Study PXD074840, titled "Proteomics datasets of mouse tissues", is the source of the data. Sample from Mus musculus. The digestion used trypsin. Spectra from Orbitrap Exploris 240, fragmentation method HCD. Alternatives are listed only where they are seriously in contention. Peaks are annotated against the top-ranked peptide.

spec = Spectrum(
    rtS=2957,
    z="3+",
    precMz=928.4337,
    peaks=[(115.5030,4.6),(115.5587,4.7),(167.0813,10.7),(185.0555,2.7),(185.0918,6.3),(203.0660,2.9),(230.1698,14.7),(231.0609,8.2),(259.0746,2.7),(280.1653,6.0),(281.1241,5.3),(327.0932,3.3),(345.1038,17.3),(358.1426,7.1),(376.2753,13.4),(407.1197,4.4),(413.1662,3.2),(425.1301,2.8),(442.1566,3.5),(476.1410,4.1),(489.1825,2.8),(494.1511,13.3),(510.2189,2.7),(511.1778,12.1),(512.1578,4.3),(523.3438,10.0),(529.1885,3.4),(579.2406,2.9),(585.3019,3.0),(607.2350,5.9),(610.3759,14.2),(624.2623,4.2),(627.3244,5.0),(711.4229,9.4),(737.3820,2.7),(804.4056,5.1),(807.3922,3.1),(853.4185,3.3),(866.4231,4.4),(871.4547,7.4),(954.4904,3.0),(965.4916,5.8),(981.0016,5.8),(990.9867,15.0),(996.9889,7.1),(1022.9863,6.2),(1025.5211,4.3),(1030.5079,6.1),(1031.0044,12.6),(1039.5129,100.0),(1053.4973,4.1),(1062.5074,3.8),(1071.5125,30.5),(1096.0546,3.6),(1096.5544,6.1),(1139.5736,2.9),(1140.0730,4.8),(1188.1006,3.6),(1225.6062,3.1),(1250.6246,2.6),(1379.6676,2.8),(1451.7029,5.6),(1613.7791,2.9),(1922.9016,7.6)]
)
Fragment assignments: 203.0660 a2, 230.1698 tag ion, 231.0609 b2, 327.0932 b3-18, 345.1038 b3, 376.2753 y1, 425.1301 b4-17, 442.1566 b4, 511.1778 b5-18, 512.1578 b5-17, 523.3438 y2, 529.1885 b5, 610.3759 y3, 624.2623 b6-18, 627.3244 PPFER internal, 711.4229 y4, 871.4547 y5, 954.4904 y6-64, 990.9867 y15-64^2+, 1022.9863 y15^2+, 1025.5211 y7-64, 1039.5129 y16-64^2+, 1062.5074 y16-18^2+, 1071.5125 y16^2+, 1225.6062 y9-64, 1451.7029 y11-64
Call: DDNPSLPPFERPEAEAM(ox)C(cam)TSFK(tmt)
Confidence in the match: 0.60
Other candidates: DDNPSLPP(ox)FERPEAEAMC(cam)TSFK(tmt), probability 0.20; DDNPSLPPFERP(ox)EAEAMC(cam)TSFK(tmt), probability 0.15
Localization is not certain.
From protein: Albumin (Alb, P07724) | Organism: Mus musculus | Measured neutral mass: 2782.279 Da